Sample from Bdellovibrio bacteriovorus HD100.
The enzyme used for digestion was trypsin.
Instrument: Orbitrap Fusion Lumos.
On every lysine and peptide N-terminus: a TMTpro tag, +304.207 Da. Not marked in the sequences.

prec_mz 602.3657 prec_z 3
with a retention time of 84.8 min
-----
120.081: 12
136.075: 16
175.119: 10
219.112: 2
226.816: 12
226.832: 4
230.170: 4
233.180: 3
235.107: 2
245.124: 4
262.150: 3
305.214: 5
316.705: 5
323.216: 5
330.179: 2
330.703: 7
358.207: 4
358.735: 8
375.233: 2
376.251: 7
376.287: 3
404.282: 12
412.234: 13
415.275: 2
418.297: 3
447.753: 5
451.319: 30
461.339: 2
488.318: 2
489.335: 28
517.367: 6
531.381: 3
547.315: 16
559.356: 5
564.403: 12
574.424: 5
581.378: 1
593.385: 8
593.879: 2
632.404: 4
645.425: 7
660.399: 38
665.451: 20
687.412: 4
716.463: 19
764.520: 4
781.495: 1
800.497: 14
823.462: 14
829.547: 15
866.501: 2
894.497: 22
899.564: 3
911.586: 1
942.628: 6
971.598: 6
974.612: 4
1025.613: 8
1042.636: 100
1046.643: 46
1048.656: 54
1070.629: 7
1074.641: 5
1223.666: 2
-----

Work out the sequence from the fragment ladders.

For the precursor at m/z 602.3657 in charge state 3+, the neutral mass is 1804.075 Da.

y ladder, starting at 19.018 for water plus a proton, read from the C-terminus:
y1 451.319: +432.301 = K(+304.21)
y2 564.403: +113.084 = L/I
y3 665.451: +101.048 = T
y4 764.520: +99.069 = V
y5 911.586: +147.066 = F
From the last y ion to the whole peptide (MH+): 893.50 = a gap of unknown composition

b series, N-terminal residue first, counted from a proton (1.007):
b? 547.315: +546.308 = a gap that may be N + Q, after taking off the terminal +304.21 (this step gives no order)
b? 660.399: +113.084 = L/I
b? 823.462: +163.063 = Y
b? 894.497: +71.035 = A

These singly charged ions give only part of the sequence: [546.308 Da]LYAFVTLK. Read L as L or I.

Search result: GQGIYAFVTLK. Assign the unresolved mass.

The gap of 546.308 is (+304.21)-GQG, calculated 546.309.
Calculated mass 1804.074 Da; observed 1804.075 Da.

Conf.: 0.99
Peak annotations: immonium F at 120.081 | immonium Y at 136.075 | tag ion at 305.214 | y1+ at 451.319 | b3+ at 547.315 | y2+ at 564.403 | a4+ at 632.404 | b4+ at 660.399 | y3+ at 665.451 | y4+ at 764.520 | b5+ at 823.462 | a6+ at 866.501 | b6+ at 894.497 | y5+ at 911.586 | b9-H2O+ at 1223.666
Likely also present: VLQALLSR, 2+, precursor 602.39. Ions: y1+ at 175.119 | y2+ at 262.150 | y3+ at 375.233 | y4+ at 488.318 | b2+ at 517.367 | y5+ at 559.356 | b3+ at 645.425 | y6+ at 687.412 | b4+ at 716.463 | y7+ at 800.497 | b5+ at 829.547 | b6+ at 942.628